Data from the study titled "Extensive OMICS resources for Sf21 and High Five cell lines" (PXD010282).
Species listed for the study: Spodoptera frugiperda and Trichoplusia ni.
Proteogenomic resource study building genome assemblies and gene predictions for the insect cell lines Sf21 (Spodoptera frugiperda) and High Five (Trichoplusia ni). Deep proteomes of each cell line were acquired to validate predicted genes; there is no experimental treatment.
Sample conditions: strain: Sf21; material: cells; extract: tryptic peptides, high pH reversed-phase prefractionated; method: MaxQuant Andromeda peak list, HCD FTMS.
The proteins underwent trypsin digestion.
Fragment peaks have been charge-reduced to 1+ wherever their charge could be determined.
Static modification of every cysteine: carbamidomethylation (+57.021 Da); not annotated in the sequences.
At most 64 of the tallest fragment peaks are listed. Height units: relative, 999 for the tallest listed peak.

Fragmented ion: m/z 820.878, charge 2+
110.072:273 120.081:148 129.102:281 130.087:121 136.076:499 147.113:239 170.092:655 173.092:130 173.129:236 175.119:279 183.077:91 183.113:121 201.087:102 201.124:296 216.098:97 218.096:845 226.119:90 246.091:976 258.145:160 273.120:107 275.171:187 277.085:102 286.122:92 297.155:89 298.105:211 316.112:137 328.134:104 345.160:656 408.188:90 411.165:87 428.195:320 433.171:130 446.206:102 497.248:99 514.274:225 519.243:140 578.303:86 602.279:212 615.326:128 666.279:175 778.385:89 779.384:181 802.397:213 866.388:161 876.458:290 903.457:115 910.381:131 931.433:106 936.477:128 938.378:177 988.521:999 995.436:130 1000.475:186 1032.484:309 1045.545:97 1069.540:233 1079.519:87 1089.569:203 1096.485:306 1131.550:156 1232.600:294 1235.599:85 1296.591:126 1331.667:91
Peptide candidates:
- NMVTVTESIM[+15.9949]EDQK: high
Chemical formula: C66H113N17O27S2
Backbone bonds with an ion: 10 of 13
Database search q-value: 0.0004
Neutral mass: 1639.741 Da
Order taken from the database: N1-M2, S8-I9, E11-D12
Marked peaks:
129.102 → y1-H2O
130.087 → y1-NH3
147.113 → y1
218.096 → a2
246.091 → b2
258.145 → y2-NH3
275.171 → y2
328.134 → b3-NH3
345.160 → b3
428.195 → b4-H2O
446.206 → b4
519.243 → y4
602.279 → y5-CH4SO
666.279 → y5
802.397 → y7-CH4SO
866.388 → y7
931.433 → y8-CH4SO
995.436 → y8
1032.484 → y9-CH4SO
1096.485 → y9
1131.550 → y10-CH4SO
1232.600 → y11-CH4SO
1296.591 → y11
1331.667 → y12-CH4SO